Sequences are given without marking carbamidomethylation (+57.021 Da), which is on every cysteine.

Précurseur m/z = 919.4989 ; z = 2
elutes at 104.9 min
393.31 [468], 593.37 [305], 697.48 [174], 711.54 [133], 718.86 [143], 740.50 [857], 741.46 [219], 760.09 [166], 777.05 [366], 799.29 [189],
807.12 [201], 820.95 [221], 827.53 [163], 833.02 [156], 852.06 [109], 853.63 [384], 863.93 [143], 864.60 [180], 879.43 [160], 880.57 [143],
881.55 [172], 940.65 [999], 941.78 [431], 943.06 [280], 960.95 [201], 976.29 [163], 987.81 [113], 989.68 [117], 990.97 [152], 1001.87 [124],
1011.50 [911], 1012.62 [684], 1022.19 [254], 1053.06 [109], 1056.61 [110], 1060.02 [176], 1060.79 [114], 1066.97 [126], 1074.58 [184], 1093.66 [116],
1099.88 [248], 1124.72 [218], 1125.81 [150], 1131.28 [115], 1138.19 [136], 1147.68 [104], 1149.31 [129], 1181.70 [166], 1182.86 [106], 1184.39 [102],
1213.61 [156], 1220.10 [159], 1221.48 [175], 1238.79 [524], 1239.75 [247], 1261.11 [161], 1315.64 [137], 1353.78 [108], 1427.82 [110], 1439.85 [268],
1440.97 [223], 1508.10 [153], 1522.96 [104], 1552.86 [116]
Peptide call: VWISNGGLASIFTVFAR
Est. probability: 99%
Molecular formula: C87H132N22O22; Error: -2.9 ppm; Intensity explained: 57%; Measured neutral mass: 1836.983 Da
Fragment ions: y3 = 393.31, y5 = 593.37, y6 = 740.50, y7 = 853.63, y8 = 940.65, y9 = 1011.50, y10 = 1124.72, y11 = 1181.70, y12 = 1238.79, y14 = 1439.85, y15 = 1552.86, y15²⁺ = 777.05, b8 = 827.53, b7-NH3 = 697.48, b9-NH3 = 881.55, b14-H2O = 1427.82, y6 isotope = 741.46, y8 isotope = 941.78, y9 isotope = 1012.62, y10 isotope = 1125.81, y11 isotope = 1182.86, y12 isotope = 1239.75, y14 isotope = 1440.97

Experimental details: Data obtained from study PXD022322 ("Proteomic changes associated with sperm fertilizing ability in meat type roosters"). Taxon: Gallus gallus. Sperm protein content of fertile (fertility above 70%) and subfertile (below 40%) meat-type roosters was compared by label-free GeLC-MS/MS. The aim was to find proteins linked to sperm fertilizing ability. Sample conditions: material: spermatozoa. Cleaved with trypsin. The mass spectrometer was LTQ Orbitrap Velos. Fragment masses are of low resolution, good to about 0.5 m/z.